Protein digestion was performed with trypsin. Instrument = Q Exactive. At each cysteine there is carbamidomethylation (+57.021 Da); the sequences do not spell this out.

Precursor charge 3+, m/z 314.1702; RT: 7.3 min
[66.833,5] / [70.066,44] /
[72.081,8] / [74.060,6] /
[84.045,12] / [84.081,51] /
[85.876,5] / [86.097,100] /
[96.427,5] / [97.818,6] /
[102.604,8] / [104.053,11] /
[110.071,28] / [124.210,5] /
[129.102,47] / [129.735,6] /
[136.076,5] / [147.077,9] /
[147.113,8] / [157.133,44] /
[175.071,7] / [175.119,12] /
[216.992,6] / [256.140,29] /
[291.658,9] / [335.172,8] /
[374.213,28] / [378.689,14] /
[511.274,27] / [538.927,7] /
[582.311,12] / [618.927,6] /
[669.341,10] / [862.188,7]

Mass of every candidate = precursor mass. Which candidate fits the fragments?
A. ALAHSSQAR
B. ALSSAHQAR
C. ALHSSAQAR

Best fit: B
The b and y ion matches total 3 for A, 9 for B and 3 for C.

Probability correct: 99%
Assignments: 84.045 imm(Q-NH3); 86.097 imm(L/I); 110.071 imm(H); 147.077 internal-SS-CO; 157.133 a2; 175.071 internal-SS; 175.119 y1; 256.140 y4²⁺; 291.658 y5²⁺; 335.172 y6²⁺; 374.213 y3; 378.689 y7²⁺; 511.274 y4; 582.311 y5; 669.341 y6